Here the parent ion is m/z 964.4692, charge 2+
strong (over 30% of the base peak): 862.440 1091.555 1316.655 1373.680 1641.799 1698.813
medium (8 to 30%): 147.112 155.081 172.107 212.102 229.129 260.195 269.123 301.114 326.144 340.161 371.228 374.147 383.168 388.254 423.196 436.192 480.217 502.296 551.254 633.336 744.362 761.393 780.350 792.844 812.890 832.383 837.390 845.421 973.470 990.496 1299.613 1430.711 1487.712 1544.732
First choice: ASAGPGGGGPQTQTQMNQLK (99%)
Formula: C78H130N26O29S | Explained intensity: 86% | Cleavages seen: 16 of 19 | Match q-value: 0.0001 | Protein match: Probable ATP-dependent RNA helicase DDX6 (Ddx6, D3ZD73) | Observed mass: 1926.924 Da
Explained peaks:
y1: 147.11
y2: 260.20
y3: 388.25
y4: 502.30
y5: 633.34
y6: 761.39
y7: 862.44
y8: 990.50
y9: 1091.56
y11: 1316.66
y12: 1373.68
y13: 1430.71
y14: 1487.71
y14++: 744.36
y15: 1544.73
y16: 1641.80
y17: 1698.81
b11: 837.39
y3-NH3: 371.23
y7-NH3: 845.42
y8-NH3: 973.47
y16-NH3++: 812.89
b3-H2O: 212.10
b4-H2O: 269.12
b6-H2O: 423.20
b7-H2O: 480.22
internal-GP: 155.08
internal-PGGGG: 326.14
internal-GGPQ: 340.16
internal-QMN: 374.15

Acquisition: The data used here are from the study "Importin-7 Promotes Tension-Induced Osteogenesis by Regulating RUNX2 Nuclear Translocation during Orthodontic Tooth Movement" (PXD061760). The sample comes from Rattus norvegicus. Sample conditions: material: bone marrow mesenchymal stem cells (lysate); pull-down: IgG control; extract: immunoprecipitate. The peptides result from digestion with trypsin. Instrument used: Q Exactive. These are deconvoluted peaks, so an ion of higher charge, the precursor included, can appear at its 1+ m/z.